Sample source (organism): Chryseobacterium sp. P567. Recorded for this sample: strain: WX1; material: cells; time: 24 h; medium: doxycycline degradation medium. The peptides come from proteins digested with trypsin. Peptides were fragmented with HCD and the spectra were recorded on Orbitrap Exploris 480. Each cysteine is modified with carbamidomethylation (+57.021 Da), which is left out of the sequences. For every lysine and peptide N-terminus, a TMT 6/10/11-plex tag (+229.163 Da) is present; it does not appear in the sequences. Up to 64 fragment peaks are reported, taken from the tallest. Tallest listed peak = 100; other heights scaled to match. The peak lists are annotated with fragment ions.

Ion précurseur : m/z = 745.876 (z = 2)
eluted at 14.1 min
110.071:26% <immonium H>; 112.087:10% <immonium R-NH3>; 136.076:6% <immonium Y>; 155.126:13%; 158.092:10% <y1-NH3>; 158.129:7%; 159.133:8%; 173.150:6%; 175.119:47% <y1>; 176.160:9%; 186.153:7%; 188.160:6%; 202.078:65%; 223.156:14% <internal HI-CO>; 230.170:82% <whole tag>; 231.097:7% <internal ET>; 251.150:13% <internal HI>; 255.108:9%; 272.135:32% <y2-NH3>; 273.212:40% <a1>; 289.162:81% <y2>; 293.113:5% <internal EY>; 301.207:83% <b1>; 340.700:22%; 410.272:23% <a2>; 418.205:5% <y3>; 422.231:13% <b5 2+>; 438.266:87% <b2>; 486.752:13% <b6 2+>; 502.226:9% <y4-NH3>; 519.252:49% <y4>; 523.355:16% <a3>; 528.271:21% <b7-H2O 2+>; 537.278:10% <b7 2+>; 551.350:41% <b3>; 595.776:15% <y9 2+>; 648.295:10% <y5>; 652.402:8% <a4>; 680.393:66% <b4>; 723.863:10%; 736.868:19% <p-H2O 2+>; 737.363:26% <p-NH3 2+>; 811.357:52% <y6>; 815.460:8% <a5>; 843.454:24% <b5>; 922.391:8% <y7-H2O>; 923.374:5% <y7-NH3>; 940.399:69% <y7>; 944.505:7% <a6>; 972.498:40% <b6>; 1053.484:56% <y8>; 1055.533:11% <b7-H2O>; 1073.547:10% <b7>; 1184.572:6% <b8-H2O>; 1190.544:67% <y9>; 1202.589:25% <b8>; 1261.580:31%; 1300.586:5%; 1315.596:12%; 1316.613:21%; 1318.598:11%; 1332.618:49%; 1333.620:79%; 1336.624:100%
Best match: AHIEYETENR (99%)
Molecular formula: C61[13C]4H100N17[15N]O22; Theoretical neutral mass: 1489.7364 Da; Intensity explained: 73%; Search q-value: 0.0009; Protein match: Elongation factor Tu (tuf, A0A0N0ZV85); Residues: 66-75; Precursor neutral mass: 1489.737 Da; Cleavage: one end was not made by the enzyme